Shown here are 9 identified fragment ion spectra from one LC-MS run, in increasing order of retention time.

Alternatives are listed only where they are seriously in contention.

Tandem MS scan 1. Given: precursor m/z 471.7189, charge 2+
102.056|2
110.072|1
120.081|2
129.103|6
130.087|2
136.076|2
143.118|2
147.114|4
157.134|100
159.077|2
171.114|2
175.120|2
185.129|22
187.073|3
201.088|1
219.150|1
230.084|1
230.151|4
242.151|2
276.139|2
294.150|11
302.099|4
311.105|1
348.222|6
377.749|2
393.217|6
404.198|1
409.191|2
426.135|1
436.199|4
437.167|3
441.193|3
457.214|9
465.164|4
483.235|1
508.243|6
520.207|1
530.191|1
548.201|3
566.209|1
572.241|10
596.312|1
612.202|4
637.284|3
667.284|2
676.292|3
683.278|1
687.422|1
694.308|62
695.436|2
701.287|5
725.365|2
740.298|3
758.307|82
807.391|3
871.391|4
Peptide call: ALGEDYM(+15.99)K
Certainty: 0.99
Modifications: oxidation on M7; Precursor error: +7.2 ppm; Source protein: Adenylylsulfate reductase subunit A (SAMN02745219_03058, A0A1M6L506); Stretches of unproven order: none
What each peak is:
| m/z | ion |
|---|---|
| 102.06 | immonium E |
| 129.10 | y1-H2O |
| 130.09 | y1-NH3 |
| 136.08 | immonium Y |
| 143.12 | int LG-CO |
| 147.11 | y1 |
| 157.13 | a2 |
| 159.08 | int GE-CO |
| 171.11 | int LG |
| 185.13 | b2 |
| 187.07 | int GE |
| 230.15 | y2-CH4SO |
| 242.15 | b3 |
| 276.14 | y2-H2O |
| 294.15 | y2 |
| 302.10 | int GED |
| 311.11 | int YM(+15.99) |
| 393.22 | y3-CH4SO |
| 404.20 | y7-CH4SO(2+) |
| 426.14 | int DYM(+15.99) |
| 436.20 | y7(2+) |
| 457.21 | y3 |
| 465.16 | int GEDY |
| 508.24 | y4-CH4SO |
| 572.24 | y4 |
| 637.28 | y5-CH4SO |
| 683.28 | y5-H2O |
| 694.31 | y6-CH4SO |
| 701.29 | y5 |
| 740.30 | y6-H2O |
| 758.31 | y6 |
| 807.39 | y7-CH4SO |
| 871.39 | y7 |

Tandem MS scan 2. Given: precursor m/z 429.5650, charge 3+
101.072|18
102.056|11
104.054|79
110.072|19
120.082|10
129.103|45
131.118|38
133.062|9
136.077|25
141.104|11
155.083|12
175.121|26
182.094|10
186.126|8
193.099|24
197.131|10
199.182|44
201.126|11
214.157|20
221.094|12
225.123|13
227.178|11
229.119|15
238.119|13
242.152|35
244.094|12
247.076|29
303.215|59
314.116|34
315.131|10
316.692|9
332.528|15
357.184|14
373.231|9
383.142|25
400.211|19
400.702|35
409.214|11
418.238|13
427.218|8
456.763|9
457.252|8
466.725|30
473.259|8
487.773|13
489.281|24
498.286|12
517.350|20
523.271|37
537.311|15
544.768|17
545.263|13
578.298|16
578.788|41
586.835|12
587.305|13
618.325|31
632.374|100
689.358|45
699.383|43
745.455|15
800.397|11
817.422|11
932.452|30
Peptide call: LQIDQAEADKR
Certainty: 0.99
Modifications: none; Precursor error: +8.2 ppm; Source protein: Flotillin-like protein FloA (floA, A0A1M6AAI3); Stretches of unproven order: none
What each peak is:
| m/z | ion |
|---|---|
| 101.07 | immonium Q |
| 102.06 | immonium E |
| 175.12 | y1 |
| 214.16 | a2 |
| 225.12 | b2-NH3 |
| 242.15 | b2 |
| 303.22 | y2 |
| 315.13 | int DQA |
| 400.21 | y7-H2O(2+) |
| 400.70 | y7-NH3(2+) |
| 409.21 | y7(2+) |
| 418.24 | y3 |
| 466.73 | y8(2+) |
| 489.28 | y4 |
| 523.27 | y9(2+) |
| 578.30 | y10-H2O(2+) |
| 578.79 | y10-NH3(2+) |
| 587.31 | y10(2+) |
| 618.33 | y5 |
| 689.36 | y6 |
| 800.40 | y7-NH3 |
| 817.42 | y7 |
| 932.45 | y8 |

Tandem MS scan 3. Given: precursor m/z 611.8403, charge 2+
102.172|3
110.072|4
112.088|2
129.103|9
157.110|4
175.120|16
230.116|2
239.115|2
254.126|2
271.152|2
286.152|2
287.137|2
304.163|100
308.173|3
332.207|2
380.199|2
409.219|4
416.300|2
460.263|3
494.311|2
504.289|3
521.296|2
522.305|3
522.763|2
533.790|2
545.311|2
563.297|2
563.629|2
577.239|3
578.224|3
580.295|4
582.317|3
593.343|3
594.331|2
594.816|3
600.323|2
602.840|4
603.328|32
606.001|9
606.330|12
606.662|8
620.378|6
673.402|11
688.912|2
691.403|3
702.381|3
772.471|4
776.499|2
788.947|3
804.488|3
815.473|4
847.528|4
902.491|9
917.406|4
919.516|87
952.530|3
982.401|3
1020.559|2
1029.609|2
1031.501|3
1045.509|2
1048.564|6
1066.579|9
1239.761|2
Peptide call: RNHLGLIDER
Certainty: 0.99
Modifications: none; Precursor error: +6.7 ppm; Stretches of unproven order: G5-L6
What each peak is:
| m/z | ion |
|---|---|
| 110.07 | immonium H |
| 112.09 | immonium R-NH3 |
| 157.11 | y1-H2O |
| 175.12 | y1 |
| 254.13 | b2-NH3 |
| 271.15 | b2 |
| 286.15 | y2-H2O |
| 287.14 | y2-NH3 |
| 304.16 | y2 |
| 308.17 | int HLG |
| 460.26 | b8(2+) |
| 521.30 | b4 |
| 533.79 | y9(2+) |
| 602.84 | precursor-H2O(2+) |
| 603.33 | precursor-NH3(2+) |
| 673.40 | b6-H2O |
| 691.40 | b6 |
| 702.38 | y6 |
| 776.50 | a7 |
| 804.49 | b7 |
| 815.47 | y7 |
| 902.49 | b8-NH3 |
| 919.52 | b8 |
| 952.53 | y8 |
| 1020.56 | a9 |
| 1048.56 | b9 |
| 1066.58 | y9 |

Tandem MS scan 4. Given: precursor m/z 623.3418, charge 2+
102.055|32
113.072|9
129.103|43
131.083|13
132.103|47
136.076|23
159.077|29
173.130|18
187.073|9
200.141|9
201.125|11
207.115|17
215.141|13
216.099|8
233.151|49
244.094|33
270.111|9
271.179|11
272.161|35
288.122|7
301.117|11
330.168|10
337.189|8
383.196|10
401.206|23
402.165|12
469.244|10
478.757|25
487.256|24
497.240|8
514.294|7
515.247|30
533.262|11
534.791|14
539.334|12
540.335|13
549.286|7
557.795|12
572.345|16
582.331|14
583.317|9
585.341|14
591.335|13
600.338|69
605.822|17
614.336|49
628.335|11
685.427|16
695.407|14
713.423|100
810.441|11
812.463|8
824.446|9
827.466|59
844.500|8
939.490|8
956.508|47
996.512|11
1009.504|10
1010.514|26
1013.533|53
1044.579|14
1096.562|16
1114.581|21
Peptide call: KAASELINEGTL
Certainty: 0.99
Modifications: none; Precursor error: +6.3 ppm; Stretches of unproven order: K1-A2, S4-E5
What each peak is:
| m/z | ion |
|---|---|
| 102.06 | immonium E |
| 131.08 | int AS-CO |
| 132.10 | y1 |
| 159.08 | int AS |
| 187.07 | int EG |
| 200.14 | b2 |
| 215.14 | y2-H2O |
| 216.10 | int NE-CO |
| 233.15 | y2 |
| 244.09 | int NE |
| 270.11 | int ASE-H2O |
| 271.18 | b3 |
| 272.16 | y3-H2O |
| 288.12 | int ASE |
| 301.12 | int NEG |
| 330.17 | int SEL |
| 401.21 | y4-H2O |
| 402.17 | int NEGT |
| 469.24 | b5-H2O |
| 478.76 | b9(2+) |
| 487.26 | b5 |
| 515.25 | y5-H2O |
| 533.26 | y5 |
| 549.29 | b11-NH3(2+) |
| 557.80 | b11(2+) |
| 572.35 | a6 |
| 582.33 | b6-H2O |
| 583.32 | b6-NH3 |
| 600.34 | b6 |
| 614.34 | precursor-H2O(2+) |
| 628.34 | y6-H2O |
| 685.43 | a7 |
| 695.41 | b7-H2O |
| 713.42 | b7 |
| 810.44 | b8-NH3 |
| 827.47 | b8 |
| 939.49 | b9-NH3 |
| 956.51 | b9 |
| 996.51 | b10-NH3 |
| 1013.53 | b10 |
| 1096.56 | b11-H2O |
| 1114.58 | b11 |

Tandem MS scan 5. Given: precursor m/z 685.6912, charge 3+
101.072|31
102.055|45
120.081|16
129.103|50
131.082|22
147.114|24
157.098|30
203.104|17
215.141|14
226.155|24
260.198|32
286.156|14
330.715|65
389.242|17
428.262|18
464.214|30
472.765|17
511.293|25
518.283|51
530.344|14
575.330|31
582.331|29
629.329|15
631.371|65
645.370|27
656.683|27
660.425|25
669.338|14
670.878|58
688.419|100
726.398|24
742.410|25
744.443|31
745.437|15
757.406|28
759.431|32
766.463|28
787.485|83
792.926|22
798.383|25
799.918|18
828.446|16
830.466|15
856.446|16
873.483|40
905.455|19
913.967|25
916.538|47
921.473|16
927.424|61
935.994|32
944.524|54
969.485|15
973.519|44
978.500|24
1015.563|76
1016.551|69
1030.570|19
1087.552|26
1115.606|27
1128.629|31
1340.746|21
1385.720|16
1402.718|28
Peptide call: SPGGTAAGAQEIAAEVDNLRK
Certainty: 0.99
Modifications: none; Precursor error: +6.1 ppm; Source protein: Protease-4 (SAMN02745219_02842, A0A1M6KBX2); Stretches of unproven order: G3-T5, G8-Q10, N18-R20
What each peak is:
| m/z | ion |
|---|---|
| 101.07 | immonium Q |
| 102.06 | immonium E |
| 129.10 | y1-H2O |
| 147.11 | y1 |
| 157.10 | a2 |
| 472.77 | y8(2+) |
| 530.34 | y4 |
| 645.37 | y5 |
| 656.68 | y20(3+) |
| 744.44 | y6 |
| 757.41 | y14(2+) |
| 792.93 | y15(2+) |
| 798.38 | b10 |
| 828.45 | y16(2+) |
| 873.48 | y7 |
| 927.42 | b11 |
| 935.99 | y19(2+) |
| 944.52 | y8 |
| 1015.56 | y9 |

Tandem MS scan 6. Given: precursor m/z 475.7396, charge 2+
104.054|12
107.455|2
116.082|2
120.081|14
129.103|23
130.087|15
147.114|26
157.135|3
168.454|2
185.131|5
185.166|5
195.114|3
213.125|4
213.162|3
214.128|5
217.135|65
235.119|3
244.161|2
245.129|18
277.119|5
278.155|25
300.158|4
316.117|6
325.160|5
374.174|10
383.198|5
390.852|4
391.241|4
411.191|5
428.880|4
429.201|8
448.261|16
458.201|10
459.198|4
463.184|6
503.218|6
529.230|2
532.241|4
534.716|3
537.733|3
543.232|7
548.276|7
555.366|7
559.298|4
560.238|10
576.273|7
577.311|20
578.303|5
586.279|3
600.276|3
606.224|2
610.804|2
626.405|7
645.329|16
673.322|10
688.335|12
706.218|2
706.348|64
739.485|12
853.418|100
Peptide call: PFEEGLMK
Certainty: 0.99
Modifications: none; Precursor error: +7.1 ppm; Stretches of unproven order: none
What each peak is:
| m/z | ion |
|---|---|
| 104.05 | immonium M |
| 120.08 | immonium F |
| 129.10 | y1-H2O |
| 130.09 | y1-NH3 |
| 147.11 | y1 |
| 217.14 | a2 |
| 245.13 | b2 |
| 277.12 | int FE |
| 278.16 | y2 |
| 300.16 | int EGL |
| 316.12 | int EEG |
| 374.17 | b3 |
| 391.24 | y3 |
| 429.20 | int EEGL |
| 448.26 | y4 |
| 463.18 | int FEEG |
| 503.22 | b4 |
| 532.24 | a5 |
| 559.30 | y5-H2O |
| 560.24 | b5 |
| 577.31 | y5 |
| 645.33 | a6 |
| 673.32 | b6 |
| 688.34 | y6-H2O |
| 706.35 | y6 |
| 853.42 | y7 |

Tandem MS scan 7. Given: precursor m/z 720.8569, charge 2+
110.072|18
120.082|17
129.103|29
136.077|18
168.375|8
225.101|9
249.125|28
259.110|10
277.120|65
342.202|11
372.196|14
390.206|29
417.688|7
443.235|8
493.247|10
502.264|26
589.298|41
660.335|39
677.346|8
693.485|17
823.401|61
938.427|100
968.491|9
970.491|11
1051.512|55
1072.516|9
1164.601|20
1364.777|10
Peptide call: EFLLDYASPQ(+0.98)TR
Certainty: 0.95
Modifications: deamidation on Q10; Precursor error: +4.2 ppm; Source protein: Iron-only hydrogenase maturation protein HydG (SAMN02745219_01259, A0A1M6ENG3); Stretches of unproven order: E1-F2, P9-R12
What each peak is:
| m/z | ion |
|---|---|
| 120.08 | immonium F |
| 136.08 | immonium Y |
| 249.13 | a2 |
| 259.11 | b2-H2O |
| 277.12 | b2 |
| 342.20 | int LLD |
| 372.20 | b3-H2O |
| 390.21 | b3 |
| 502.26 | y4 |
| 589.30 | y5 |
| 660.34 | y6 |
| 823.40 | y7 |
| 938.43 | y8 |
| 1051.51 | y9 |
| 1164.60 | y10 |

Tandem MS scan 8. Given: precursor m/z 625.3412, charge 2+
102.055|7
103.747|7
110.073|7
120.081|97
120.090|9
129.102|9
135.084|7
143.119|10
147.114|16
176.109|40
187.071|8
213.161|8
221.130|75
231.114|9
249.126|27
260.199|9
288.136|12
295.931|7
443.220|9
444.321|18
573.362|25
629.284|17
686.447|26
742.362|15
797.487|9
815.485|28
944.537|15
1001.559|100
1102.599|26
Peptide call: FTGEEIEAILK
Certainty: 0.99
Modifications: none; Precursor error: +6.1 ppm; Source protein: Aspartate--tRNA(Asp/Asn) ligase (aspS, A0A1M6IE55); Stretches of unproven order: A8-I9
What each peak is:
| m/z | ion |
|---|---|
| 102.06 | immonium E |
| 120.08 | immonium F |
| 129.10 | y1-H2O |
| 147.11 | y1 |
| 187.07 | int GE |
| 221.13 | a2 |
| 231.11 | b2-H2O |
| 249.13 | b2 |
| 260.20 | y2 |
| 288.14 | b3-H2O |
| 443.22 | int EIEA |
| 444.32 | y4 |
| 573.36 | y5 |
| 686.45 | y6 |
| 797.49 | y7-H2O |
| 815.49 | y7 |
| 944.54 | y8 |
| 1001.56 | y9 |
| 1102.60 | y10 |

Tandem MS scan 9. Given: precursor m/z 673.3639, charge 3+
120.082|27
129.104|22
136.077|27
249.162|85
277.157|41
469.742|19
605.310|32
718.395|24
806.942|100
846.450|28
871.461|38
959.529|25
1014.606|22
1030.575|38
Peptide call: IYEPDLEKAIQLGMELR
Certainty: 0.90
Modifications: none; Precursor error: +7.2 ppm; Stretches of unproven order: I1-Y2, P4-K8, G13-R17
What each peak is:
| m/z | ion |
|---|---|
| 136.08 | immonium Y |
| 249.16 | a2 |
| 277.16 | b2 |
| 605.31 | y5 |
| 718.40 | y6 |
| 806.94 | y14(2+) |
| 846.45 | y7 |
| 871.46 | y15(2+) |
| 959.53 | y8 |
| 1030.58 | y9 |

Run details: Origin (species): Desulfofundulus sp. TPOSR. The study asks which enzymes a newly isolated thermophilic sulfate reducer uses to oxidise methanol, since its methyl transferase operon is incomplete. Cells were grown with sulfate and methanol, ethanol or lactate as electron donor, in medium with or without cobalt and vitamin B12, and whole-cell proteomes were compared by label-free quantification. Sample conditions: strain: TPOSR (DSM 110707); genome: GCF_011393055.1; material: cells; treatment: methanol (20 mM) as electron donor; time: mid-exponential phase. The proteins had been digested by trypsin. Spectra were recorded on Orbitrap Exploris 480 using HCD fragmentation.